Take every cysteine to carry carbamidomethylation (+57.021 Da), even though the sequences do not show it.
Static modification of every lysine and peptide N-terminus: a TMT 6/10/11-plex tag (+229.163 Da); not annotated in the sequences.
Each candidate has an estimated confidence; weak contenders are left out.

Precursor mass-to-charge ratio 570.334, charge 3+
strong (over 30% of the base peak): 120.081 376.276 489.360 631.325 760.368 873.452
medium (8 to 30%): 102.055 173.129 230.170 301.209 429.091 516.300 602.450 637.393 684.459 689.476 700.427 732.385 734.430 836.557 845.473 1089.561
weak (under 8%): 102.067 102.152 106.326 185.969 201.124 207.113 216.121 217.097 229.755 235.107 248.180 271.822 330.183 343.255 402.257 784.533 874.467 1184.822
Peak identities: 376.28: y1 +K | 489.36: y2 +L | 602.45: y3 +I | 689.48: y4 +S | 301.21: b1 +A | 402.26: b2 +T | 516.30: b3 +N | 631.33: b4 +D | 760.37: b5 +E | 873.45: b6 +I | 173.13: internal SI-CO | 201.12: internal SI | 207.11: internal FS-CO | 217.10: internal FS-H2O | 235.11: internal FS | 102.06: imm(E) | 120.08: imm(F) | 230.17: tag ion
Top candidate: ATNDEIFSILK
Estimated confidence: 99%
PTMs: only the fixed ones
Monoisotopic mass: 1707.9813 Da
Bonds covered: 10 of 10
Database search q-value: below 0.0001
Protein: Nuclear cap-binding protein subunit 1 (Ncbp1, Q56A27)
Location: 512-522
Taxon: Rattus norvegicus
Order not shown by the fragments: none

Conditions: The sample is from Rattus norvegicus. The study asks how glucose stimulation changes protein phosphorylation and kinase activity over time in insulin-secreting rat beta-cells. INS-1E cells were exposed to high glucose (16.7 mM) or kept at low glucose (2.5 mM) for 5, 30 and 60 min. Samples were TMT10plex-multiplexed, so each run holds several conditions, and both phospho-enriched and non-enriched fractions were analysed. Sample details: strain: INS-1E; material: cell lysate; medium: Krebs-Ringer bicarbonate HEPES buffer; multiplexed conditions: high glucose 16.7 mM and low glucose 2.5 mM at 5, 30 and 60 min. For digestion, trypsin was used. MS/MS acquired on LTQ Orbitrap Elite.